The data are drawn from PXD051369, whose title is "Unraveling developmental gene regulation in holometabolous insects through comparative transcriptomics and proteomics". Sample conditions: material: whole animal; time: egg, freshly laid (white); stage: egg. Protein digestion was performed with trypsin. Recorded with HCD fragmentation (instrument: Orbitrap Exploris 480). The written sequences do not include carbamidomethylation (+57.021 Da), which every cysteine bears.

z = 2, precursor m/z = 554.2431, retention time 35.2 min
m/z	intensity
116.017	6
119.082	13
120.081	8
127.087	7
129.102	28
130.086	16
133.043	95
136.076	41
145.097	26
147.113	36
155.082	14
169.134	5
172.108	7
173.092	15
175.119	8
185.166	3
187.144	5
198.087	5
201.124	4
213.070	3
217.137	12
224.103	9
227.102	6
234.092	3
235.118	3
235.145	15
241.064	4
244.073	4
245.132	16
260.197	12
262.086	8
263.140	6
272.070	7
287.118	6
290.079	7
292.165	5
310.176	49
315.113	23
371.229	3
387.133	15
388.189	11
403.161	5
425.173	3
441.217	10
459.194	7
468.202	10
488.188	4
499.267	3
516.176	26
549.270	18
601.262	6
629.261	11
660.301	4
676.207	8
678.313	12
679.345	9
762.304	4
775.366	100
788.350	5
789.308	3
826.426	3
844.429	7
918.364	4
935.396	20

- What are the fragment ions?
  y1 at 147.113 | y2 at 260.197 | y4 at 549.270 | y5 at 678.313 | y6 at 775.366 | y6²⁺ at 388.189 | y7 at 935.396 | y7²⁺ at 468.202 | b2 at 173.092 | y1-H2O at 129.102 | y1-NH3 at 130.086 | y3-H2O at 371.229 | y5-H2O at 660.301 | y7-NH3 at 918.364 | y7-H2O²⁺ at 459.194 | b2-H2O at 155.082 | b3-H2O at 315.113 | a2 at 145.097 | internal-CPE at 387.133 | internal-CEI at 403.161 | internal-PECE at 516.176 | internal-PECEI at 629.261 | immonium C(cam) at 133.043

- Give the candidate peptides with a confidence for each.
  ATCPECEIK
Posterior probability: 99%

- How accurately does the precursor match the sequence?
  The calculated value is m/z 554.2441, and the resulting error is -1.8 ppm.